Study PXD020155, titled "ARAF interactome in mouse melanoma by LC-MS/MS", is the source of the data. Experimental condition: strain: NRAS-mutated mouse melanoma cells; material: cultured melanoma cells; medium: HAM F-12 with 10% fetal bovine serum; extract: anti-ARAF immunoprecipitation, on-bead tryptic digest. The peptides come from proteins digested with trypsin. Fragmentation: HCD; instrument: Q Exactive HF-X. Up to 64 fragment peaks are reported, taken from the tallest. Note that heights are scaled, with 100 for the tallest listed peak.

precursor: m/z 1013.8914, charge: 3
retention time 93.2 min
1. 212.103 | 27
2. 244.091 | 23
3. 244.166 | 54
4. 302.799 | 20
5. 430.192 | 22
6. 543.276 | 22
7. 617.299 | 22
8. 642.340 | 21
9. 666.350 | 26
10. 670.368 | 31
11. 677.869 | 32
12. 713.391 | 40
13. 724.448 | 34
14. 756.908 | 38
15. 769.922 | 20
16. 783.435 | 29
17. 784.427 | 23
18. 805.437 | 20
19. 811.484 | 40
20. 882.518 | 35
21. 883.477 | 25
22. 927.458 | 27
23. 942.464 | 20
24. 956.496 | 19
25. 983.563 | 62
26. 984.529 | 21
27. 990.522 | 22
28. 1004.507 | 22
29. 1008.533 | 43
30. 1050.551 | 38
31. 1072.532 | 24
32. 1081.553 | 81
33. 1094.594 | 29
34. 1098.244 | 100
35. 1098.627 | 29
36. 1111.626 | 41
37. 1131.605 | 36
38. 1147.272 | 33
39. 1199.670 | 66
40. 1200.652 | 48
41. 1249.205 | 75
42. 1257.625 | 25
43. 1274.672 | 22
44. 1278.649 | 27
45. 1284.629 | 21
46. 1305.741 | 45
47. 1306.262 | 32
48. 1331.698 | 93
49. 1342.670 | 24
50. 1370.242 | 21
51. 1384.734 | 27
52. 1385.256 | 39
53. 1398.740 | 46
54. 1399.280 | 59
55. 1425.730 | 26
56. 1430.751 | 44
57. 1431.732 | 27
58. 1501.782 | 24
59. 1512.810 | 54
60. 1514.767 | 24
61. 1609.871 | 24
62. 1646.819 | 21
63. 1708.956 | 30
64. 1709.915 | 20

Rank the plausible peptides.
ATEQLVSDILRQALAVGYQTASPNRIPK
Estimated probability: 0.99

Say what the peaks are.
212.10 int. PN, 244.17 y2, 430.19 b4, 543.28 b5, 642.34 b6, 666.35 y12++, 677.87 b12++, 713.39 b13++, 724.45 y6, 769.92 b14++, 805.44 b15++, 811.48 y7, 882.52 y8, 883.48 b17++, 956.50 b18-NH3++, 983.56 y9, 1094.59 y10-NH3, 1098.63 y20++, 1111.63 y10, 1199.67 y22++, 1249.21 y23++, 1274.67 y11, 1305.74 y24++, 1331.70 y12, 1398.74 b26++, 1430.75 y13, 1609.87 b15, 1708.96 b16

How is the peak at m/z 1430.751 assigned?
The ion y13 accounts for m/z 1430.751: the last 13 residues (VGYQTASPNRIPK), charge 1+.

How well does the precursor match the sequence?
theoretical_mz=1013.8910; error=+0.4 ppm.